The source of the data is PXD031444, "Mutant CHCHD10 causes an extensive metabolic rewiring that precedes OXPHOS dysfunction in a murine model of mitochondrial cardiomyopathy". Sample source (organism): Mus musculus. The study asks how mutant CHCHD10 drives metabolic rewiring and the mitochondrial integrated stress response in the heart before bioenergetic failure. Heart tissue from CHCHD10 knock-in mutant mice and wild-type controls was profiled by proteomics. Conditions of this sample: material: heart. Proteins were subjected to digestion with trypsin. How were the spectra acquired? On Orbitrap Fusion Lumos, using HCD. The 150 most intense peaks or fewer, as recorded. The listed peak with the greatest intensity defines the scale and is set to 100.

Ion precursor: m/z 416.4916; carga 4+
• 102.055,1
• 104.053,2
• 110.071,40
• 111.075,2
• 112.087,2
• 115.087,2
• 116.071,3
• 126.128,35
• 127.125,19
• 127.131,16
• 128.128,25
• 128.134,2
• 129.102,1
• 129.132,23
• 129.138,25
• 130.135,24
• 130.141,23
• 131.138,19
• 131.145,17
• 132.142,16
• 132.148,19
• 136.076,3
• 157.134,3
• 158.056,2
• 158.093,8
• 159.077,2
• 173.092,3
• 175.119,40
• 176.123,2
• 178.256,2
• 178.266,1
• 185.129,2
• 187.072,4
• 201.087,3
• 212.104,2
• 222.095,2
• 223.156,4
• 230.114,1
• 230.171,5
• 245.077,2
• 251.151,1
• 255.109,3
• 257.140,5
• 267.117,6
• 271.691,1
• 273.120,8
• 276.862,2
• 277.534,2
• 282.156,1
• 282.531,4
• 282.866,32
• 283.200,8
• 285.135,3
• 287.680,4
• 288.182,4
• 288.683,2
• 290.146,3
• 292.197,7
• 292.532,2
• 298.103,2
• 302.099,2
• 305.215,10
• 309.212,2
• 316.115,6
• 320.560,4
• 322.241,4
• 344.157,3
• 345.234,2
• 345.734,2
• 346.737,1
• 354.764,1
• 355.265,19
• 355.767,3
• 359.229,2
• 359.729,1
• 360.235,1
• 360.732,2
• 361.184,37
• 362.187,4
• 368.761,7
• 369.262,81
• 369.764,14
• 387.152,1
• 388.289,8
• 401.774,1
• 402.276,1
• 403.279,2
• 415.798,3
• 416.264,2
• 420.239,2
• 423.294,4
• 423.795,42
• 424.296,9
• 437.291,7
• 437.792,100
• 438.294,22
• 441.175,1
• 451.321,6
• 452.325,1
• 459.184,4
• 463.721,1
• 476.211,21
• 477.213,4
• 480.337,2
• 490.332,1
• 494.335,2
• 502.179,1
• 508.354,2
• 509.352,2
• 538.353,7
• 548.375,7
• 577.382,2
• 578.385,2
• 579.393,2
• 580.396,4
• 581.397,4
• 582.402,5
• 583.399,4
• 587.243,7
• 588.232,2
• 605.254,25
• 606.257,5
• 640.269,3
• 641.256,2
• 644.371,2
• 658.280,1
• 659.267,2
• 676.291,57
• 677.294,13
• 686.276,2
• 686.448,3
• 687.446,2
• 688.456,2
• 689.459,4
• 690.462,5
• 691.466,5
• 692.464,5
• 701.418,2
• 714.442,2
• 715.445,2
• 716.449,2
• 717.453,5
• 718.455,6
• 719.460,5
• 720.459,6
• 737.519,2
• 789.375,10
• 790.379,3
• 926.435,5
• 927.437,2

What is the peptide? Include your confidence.
- (+304.21)-K(+304.21)HIAEDADR (99%)

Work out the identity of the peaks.
* 175.119 = y1 +R
* 290.146 = y2 +D
* 361.184 = y3 +A
* 476.211 = y4 +D
* 605.254 = y5 +E
* 676.291 = y6 +A
* 789.375 = y7 +I
* 926.435 = y8 +H
* 463.721 = y8 2+
* 737.519 = b1 +(+304.21)-K(+304.21)
* 369.262 = b1 2+
* 437.792 = b2 2+ +H
* 292.197 = b2 3+
* 494.335 = b3 2+ +I
* 158.093 = y1-NH3
* 273.120 = y2-NH3
* 344.157 = y3-NH3
* 459.184 = y4-NH3
* 587.243 = y5-H2O
* 588.232 = y5-NH3
* 658.280 = y6-H2O
* 659.267 = y6-NH3
* 157.134 = int(IA-CO)
* 159.077 = int(DA-CO)
* 173.092 = int(AE-CO)
* 185.129 = int(IA)
* 187.072 = int(DA)
* 201.087 = int(AE)
* 223.156 = int(HI-CO)
* 245.077 = int(ED)
* 251.151 = int(HI)
* 298.103 = int(AED-H2O)
* 302.099 = int(DAD)
* 316.115 = int(AED)
* 387.152 = int(AEDA)
* 102.055 = imm(E)
* 110.071 = imm(H)
* 112.087 = imm(R-NH3)
* 305.215 = tag ion
* 126.128 = tag reporter
* 127.125 = tag reporter
* 127.131 = tag reporter
* 128.128 = tag reporter
* 128.134 = tag reporter
* 129.132 = tag reporter
* 129.138 = tag reporter
* 130.135 = tag reporter
* 130.141 = tag reporter
* 131.138 = tag reporter
* 131.145 = tag reporter
* 132.142 = tag reporter
* 132.148 = tag reporter
* 111.075 = imm(H) M+1
* 176.123 = y1 M+1
* 292.532 = b2 3+ M+1
* 362.187 = y3 M+1
* 369.764 = b1 2+ M+1
* 438.294 = b2 2+ M+1
* 477.213 = y4 M+1
* 606.257 = y5 M+1
* 677.294 = y6 M+1
* 790.379 = y7 M+1
* 927.437 = y8 M+1

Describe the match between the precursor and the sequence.
The theoretical m/z is 416.4909, which gives an error of +1.6 ppm.

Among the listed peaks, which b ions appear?
b1, b2 and b3.